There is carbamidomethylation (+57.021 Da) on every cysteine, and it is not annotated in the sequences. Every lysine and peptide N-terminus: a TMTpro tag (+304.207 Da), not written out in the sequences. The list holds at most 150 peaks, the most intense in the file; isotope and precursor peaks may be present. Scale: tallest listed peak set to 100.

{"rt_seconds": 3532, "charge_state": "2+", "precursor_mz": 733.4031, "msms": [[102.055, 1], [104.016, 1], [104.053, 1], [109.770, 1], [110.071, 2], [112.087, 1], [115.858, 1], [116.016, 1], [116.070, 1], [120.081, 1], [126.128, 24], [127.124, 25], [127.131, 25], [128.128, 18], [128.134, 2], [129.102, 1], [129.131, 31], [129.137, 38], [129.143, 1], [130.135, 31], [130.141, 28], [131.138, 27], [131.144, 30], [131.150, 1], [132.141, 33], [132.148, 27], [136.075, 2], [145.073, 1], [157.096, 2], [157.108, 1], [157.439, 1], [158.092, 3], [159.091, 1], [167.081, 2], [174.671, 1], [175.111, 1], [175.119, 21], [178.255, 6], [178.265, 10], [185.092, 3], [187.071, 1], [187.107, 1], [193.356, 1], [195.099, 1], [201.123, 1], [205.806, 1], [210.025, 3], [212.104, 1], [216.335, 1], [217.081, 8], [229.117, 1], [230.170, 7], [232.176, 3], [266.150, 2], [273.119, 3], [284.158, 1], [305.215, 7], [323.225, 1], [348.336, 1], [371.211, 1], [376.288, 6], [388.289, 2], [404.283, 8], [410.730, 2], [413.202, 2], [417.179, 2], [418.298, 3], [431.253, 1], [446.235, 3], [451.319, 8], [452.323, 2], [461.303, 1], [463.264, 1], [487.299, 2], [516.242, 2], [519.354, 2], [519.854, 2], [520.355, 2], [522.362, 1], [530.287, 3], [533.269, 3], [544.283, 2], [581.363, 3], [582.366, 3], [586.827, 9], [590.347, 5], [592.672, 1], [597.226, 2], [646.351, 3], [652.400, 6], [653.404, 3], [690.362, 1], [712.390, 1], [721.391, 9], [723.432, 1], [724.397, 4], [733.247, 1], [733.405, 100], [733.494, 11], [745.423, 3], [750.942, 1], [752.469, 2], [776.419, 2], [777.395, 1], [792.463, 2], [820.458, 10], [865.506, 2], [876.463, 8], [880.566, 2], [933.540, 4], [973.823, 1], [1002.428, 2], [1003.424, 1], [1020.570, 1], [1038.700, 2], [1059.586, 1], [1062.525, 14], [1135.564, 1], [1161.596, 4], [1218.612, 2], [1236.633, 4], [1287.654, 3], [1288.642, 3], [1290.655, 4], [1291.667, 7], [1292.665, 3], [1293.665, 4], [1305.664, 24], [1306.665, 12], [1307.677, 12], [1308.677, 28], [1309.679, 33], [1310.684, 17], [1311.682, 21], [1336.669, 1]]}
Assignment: VGQ(+0.98)MVISGVDR
Confidence in the match: almost certain
Elemental formula: C56[13C]7H109N15[15N]2O20S
Monoisotopic mass: 1464.7931 Da
Mass error: -1.0 ppm
Backbone bonds with an ion: 8 of 10
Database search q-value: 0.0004
Protein: Perilipin-3 (Plin3, Q9DBG5)
Protein positions: 185-195
Measured neutral mass: 1464.792 Da
Order not shown by the fragments: G8-D10
Fragment assignments:
104.053 → M immonium
112.087 → R-NH3 immonium
126.128 → tag reporter
127.124 → tag reporter
127.131 → tag reporter
128.128 → tag reporter
128.134 → tag reporter
129.131 → tag reporter
129.137 → tag reporter
129.143 → tag reporter
130.135 → tag reporter
130.141 → tag reporter
131.138 → tag reporter
131.144 → tag reporter
131.150 → tag reporter
132.141 → tag reporter
132.148 → tag reporter
157.108 → y1-H2O
158.092 → y1-NH3
175.119 → y1
273.119 → y2-NH3
305.215 → whole tag
376.288 → a1
404.283 → b1
417.179 → internal GQ(+0.98)MV
446.235 → y4
461.303 → b2
516.242 → y5-NH3
533.269 → y5
590.347 → b3
646.351 → y6
721.391 → b4
724.397 → prec-H2O²⁺
733.405 → prec²⁺
745.423 → y7
792.463 → a5
820.458 → b5
876.463 → y8
933.540 → b6
1020.570 → b7
1059.586 → b8-H2O
1062.525 → y10

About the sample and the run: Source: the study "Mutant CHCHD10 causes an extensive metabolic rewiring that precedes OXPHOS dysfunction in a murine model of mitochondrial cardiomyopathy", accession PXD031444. Sample species: Mus musculus. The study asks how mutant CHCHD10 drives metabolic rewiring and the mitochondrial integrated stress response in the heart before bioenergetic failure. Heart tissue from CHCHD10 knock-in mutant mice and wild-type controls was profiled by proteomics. Sample conditions: material: heart. Digestion enzyme: trypsin. Measured on Orbitrap Fusion Lumos (HCD).